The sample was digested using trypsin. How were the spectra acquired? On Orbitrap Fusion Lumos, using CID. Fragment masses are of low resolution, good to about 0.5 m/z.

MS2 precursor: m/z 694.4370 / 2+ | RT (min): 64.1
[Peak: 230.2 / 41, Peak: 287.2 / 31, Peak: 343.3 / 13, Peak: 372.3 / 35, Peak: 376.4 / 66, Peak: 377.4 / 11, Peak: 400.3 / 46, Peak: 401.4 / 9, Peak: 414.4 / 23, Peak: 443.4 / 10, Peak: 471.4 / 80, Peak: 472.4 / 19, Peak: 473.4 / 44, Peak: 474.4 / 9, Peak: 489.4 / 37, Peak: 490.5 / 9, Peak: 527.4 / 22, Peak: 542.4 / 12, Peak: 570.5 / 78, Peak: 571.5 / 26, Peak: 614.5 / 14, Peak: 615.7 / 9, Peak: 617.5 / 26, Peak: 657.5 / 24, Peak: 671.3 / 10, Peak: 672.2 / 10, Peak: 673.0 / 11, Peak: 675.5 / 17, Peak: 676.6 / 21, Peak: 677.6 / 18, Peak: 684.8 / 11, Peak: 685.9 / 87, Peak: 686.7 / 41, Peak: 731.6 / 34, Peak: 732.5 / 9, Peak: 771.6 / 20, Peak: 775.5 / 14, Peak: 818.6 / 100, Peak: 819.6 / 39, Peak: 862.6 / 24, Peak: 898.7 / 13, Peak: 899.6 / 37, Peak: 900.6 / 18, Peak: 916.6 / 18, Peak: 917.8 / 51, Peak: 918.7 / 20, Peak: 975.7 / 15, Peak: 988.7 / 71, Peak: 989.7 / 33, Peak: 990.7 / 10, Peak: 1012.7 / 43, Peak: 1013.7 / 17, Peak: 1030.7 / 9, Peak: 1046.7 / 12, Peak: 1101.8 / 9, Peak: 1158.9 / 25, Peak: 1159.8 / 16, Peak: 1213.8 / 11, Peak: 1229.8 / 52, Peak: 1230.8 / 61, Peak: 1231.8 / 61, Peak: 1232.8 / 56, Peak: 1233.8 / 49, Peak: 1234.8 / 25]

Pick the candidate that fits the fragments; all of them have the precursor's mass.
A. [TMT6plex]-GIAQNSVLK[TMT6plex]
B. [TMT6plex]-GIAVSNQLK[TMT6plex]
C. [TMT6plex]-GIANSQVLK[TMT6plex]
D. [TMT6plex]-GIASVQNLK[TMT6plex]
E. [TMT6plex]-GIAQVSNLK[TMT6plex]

B
b and y ions that find a matching peak: 11 for A, 16 for B, 11 for C, 12 for D and 10 for E.

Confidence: 99%
Interpreted peaks:
| m/z | ion |
|---|---|
| 818.6 | y5 |
| 685.9 | parent-H2O(2+) |
| 471.4 | b3 |
| 570.5 | b4 |
| 988.7 | y7 |
| 376.4 | y1 |
| 917.8 | y6 |
| 400.3 | b2 |
| 1012.7 | b8 |
| 819.6 | y5 M+1 |
| 899.6 | b7 |
| 489.4 | y2 |
| 372.3 | a2 |
| 731.6 | y4 |
| 989.7 | y7 M+1 |
| 287.2 | b1 |
| 617.5 | y3 |
| 571.5 | b4 M+1 |
| 657.5 | b5 |
| 918.7 | y6 M+1 |
| 771.6 | b6 |
| 1013.7 | b8 M+1 |
| 542.4 | a4 or y8-H2O(2+) |
| 377.4 | y1 M+1 |
| 443.4 | a3 |
| 401.4 | b2 M+1 |
| 732.5 | y4 M+1 |
| 490.5 | y2 M+1 |
| 1101.8 | y8 |